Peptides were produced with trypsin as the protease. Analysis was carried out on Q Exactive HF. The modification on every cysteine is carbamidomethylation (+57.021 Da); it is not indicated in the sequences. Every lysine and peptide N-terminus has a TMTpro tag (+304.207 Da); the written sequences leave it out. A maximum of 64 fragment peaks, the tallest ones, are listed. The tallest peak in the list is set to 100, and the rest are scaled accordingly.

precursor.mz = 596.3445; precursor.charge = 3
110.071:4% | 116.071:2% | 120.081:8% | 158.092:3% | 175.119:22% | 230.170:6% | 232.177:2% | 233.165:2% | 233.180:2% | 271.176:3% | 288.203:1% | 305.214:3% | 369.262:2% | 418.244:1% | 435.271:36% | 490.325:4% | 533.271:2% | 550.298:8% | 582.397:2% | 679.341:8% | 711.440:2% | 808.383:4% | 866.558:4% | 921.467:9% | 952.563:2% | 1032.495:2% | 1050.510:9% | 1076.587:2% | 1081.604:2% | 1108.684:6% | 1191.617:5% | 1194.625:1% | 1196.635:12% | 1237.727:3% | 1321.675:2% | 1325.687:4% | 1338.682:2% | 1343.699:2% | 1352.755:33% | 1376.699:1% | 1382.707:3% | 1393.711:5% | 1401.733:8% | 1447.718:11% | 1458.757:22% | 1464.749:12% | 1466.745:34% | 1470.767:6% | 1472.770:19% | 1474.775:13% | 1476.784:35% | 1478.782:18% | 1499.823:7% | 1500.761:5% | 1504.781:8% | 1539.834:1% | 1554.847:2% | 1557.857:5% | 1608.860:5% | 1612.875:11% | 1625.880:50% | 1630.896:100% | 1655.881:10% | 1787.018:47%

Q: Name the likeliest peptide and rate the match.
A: KELEEDFIR (confidence 0.99)

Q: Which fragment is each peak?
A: 175.119 [y1] | 288.203 [y2] | 435.271 [y3] | 550.298 [y4] | 679.341 [y5] | 808.383 [y6] | 921.467 [y7] | 1050.510 [y8] | 369.262 [b1(2+)] | 866.558 [b2] | 490.325 [b3(2+)] | 1108.684 [b4] | 1237.727 [b5] | 1352.755 [b6] | 1499.823 [b7] | 158.092 [y1-17] | 271.176 [y2-17] | 418.244 [y3-17] | 533.271 [y4-17] | 1032.495 [y8-18] | 1787.018 [precursor] | 120.081 [Imm-F] | 305.214 [whole tag]

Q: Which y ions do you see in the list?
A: y1, y2, y3, y4, y5, y6, y7 and y8.

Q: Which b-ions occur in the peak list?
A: b1, b2, b3, b4, b5, b6 and b7.

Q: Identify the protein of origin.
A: Coactosin-like protein (Cotl1, B0BNA5), residues 118 to 126.

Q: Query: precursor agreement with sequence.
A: By calculation the m/z is 596.3447, which means an error of -0.3 ppm.